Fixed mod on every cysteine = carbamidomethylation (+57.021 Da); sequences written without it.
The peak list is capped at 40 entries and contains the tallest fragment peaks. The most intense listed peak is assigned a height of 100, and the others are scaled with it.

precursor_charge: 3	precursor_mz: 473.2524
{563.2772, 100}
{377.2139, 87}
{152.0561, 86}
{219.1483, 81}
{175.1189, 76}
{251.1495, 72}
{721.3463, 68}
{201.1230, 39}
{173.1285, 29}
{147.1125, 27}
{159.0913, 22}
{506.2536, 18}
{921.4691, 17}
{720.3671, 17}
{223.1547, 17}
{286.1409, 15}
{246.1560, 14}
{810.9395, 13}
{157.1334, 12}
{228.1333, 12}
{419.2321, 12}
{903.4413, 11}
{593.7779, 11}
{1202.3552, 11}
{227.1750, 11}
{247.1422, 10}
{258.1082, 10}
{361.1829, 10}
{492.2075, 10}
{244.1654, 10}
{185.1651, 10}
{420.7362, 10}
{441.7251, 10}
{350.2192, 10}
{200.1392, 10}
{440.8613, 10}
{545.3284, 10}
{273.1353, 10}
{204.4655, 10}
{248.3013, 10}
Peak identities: {"internal SI-CO": 173.1285, "y1+": 175.1189, "internal SI": 201.1230, "a2+": 219.1483, "internal LH-CO": 223.1547, "b2+": 247.1422, "internal LH": 251.1495, "y5-H2O++": 273.1353, "internal VLH": 350.2192, "y7++": 361.1829, "y3+": 377.2139, "b8-H2O++": 419.2321, "y4+": 506.2536, "y5+": 563.2772, "y7+": 721.3463, "y9-H2O+": 903.4413, "y9+": 921.4691}
Best candidate: FVLHSIGTGETTR, confident, 99%
Formula: C62H100N18O20 | Theoretical neutral mass: 1416.7361 Da | Precursor error: -0.5 ppm | Intensity explained: 65% | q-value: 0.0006 | Species: Caenorhabditis elegans | Observed mass: 1416.735 Da

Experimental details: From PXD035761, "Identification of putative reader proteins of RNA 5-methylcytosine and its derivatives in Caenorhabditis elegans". Taxon: Caenorhabditis elegans. The sample: material: whole worm lysate, RNA bait pulldown; time: gravid adult; medium: NGM plates with E. coli HB101. Cleaved with trypsin. The instrument was Q Exactive. Fragments with a clear isotope pattern were recalculated as singly charged ions.